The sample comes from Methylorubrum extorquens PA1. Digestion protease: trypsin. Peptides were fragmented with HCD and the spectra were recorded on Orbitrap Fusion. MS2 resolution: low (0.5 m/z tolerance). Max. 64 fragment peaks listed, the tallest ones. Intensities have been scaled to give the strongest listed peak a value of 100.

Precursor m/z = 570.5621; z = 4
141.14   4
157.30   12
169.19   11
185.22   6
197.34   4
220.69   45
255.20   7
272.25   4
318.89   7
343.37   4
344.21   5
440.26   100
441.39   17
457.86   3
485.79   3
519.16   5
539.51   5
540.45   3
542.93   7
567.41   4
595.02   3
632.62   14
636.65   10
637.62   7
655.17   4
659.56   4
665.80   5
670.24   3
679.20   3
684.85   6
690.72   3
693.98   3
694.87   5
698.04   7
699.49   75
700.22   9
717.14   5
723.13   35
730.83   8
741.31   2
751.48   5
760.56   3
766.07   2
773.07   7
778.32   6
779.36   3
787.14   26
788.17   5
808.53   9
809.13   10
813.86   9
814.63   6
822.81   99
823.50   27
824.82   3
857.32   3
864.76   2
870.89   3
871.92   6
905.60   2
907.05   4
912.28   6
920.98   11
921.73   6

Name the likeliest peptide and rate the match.
1. LATVGFGGRREEVEAAPVPAPR (99%)

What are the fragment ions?
| m/z | ion |
|---|---|
| 157.30 | a2 or y1-18 |
| 185.22 | b2 |
| 220.69 | y4(2+) |
| 272.25 | y2 |
| 343.37 | y3 |
| 440.26 | y4 |
| 441.39 | y4 iso1 |
| 632.62 | y18(3+) or y12(2+) |
| 636.65 | y6 |
| 699.49 | y20(3+) |
| 723.13 | y21(3+) |
| 751.48 | b14(2+) |
| 760.56 | y8-18 |
| 787.14 | b15(2+) |
| 808.53 | y15-18(2+) |
| 813.86 | b16-18(2+) or b16-17(2+) |
| 822.81 | b16(2+) |
| 920.98 | b18(2+) |